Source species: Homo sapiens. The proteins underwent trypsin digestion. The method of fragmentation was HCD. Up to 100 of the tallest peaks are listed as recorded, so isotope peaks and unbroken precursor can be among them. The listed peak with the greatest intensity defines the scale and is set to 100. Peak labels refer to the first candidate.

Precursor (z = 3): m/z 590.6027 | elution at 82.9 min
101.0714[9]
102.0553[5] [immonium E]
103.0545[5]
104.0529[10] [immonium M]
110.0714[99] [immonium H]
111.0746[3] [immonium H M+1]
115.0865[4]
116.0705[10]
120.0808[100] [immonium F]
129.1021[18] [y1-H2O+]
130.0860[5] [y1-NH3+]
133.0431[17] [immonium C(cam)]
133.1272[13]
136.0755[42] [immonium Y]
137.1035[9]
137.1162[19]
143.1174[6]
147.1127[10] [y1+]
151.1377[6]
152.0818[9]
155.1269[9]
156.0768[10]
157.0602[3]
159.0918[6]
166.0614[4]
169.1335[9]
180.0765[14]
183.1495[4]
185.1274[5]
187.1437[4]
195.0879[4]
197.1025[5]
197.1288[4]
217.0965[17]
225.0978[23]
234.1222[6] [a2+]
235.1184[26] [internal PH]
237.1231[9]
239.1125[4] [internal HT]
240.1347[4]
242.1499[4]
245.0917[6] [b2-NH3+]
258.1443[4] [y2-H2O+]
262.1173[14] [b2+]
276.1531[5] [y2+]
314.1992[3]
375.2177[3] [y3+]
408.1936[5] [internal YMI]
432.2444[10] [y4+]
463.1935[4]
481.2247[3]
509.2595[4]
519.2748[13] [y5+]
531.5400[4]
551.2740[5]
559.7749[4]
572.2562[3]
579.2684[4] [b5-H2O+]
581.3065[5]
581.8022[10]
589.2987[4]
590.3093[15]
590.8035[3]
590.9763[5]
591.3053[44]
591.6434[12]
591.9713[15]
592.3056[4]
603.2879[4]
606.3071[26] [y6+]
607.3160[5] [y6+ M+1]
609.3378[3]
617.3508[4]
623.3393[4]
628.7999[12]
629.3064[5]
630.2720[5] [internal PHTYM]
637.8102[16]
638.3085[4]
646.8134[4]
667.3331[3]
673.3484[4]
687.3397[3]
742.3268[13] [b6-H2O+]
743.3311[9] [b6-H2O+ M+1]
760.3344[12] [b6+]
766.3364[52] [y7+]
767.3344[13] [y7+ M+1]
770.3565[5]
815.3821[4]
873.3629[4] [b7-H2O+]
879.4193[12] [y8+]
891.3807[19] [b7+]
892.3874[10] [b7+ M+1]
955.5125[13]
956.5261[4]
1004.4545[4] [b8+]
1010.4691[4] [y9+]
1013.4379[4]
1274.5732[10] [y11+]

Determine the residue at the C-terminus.
Lysine (K).

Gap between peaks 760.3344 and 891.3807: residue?
The gap is 131.0463, which matches methionine (M), residue mass 131.0405.

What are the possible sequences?
FNPHTYMIC[+57.0215]SSGVEK - 99%

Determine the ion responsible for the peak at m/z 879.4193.
m/z 879.4193 is labelled y8+, which refers to the last 8 residues (ICSSGVEK), charge 1+.

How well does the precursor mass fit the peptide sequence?
Compared with the calculated m/z (590.6044), the error amounts to -2.8 ppm.